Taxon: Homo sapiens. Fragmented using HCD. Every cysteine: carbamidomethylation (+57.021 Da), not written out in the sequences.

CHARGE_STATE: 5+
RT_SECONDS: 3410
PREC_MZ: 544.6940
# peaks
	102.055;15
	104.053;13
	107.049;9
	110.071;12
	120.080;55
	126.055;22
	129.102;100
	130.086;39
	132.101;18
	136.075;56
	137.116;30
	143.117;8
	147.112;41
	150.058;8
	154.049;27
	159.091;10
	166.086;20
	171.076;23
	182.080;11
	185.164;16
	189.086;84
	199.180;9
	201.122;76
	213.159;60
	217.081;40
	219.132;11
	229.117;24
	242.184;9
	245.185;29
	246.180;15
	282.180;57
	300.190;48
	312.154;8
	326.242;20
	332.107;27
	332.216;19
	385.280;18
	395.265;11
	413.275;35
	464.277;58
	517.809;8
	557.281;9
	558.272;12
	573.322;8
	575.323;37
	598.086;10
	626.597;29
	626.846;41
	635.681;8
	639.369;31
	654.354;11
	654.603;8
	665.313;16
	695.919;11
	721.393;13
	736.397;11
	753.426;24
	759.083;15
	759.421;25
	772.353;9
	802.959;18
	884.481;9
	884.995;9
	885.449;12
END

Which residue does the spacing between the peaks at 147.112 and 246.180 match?
The residue mass of valine (V) is 99.068, which matches the gap of 99.068.

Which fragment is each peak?
102.055 = imm. E | 110.071 = imm. H | 120.080 = imm. F | 129.102 = y1-H2O | 130.086 = y1-NH3 | 136.075 = imm. Y | 147.112 = y1 | 189.086 = a2 | 217.081 = b2 | 246.180 = y2 | 332.107 = b3 | 464.277 = y12+++ | 517.809 = y9++ | 558.272 = b5 | 575.323 = y10++ | 635.681 = y16+++ | 639.369 = y11++ | 665.313 = b11++ | 721.393 = y18+++ | 753.426 = y13++ | 759.083 = y19+++ | 759.421 = y19+++ 13C | 802.959 = y14++ | 884.481 = y15++

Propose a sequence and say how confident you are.
1. SEDLLKEHYVDLKDRPFFAGLVK - 0.99

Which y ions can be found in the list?
y1, y2, y9, y10, y11, y12, y13, y14, y15, y16, y18 and y19.

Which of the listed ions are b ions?
b2, b3, b5 and b11.

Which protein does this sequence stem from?
Nucleoside diphosphate kinase A (NME1, P15531), residues 44 to 66.

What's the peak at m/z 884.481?
The peak at m/z 884.481 is the ion y15++, which here means the last 15 residues (YVDLKDRPFFAGLVK), charge 2+.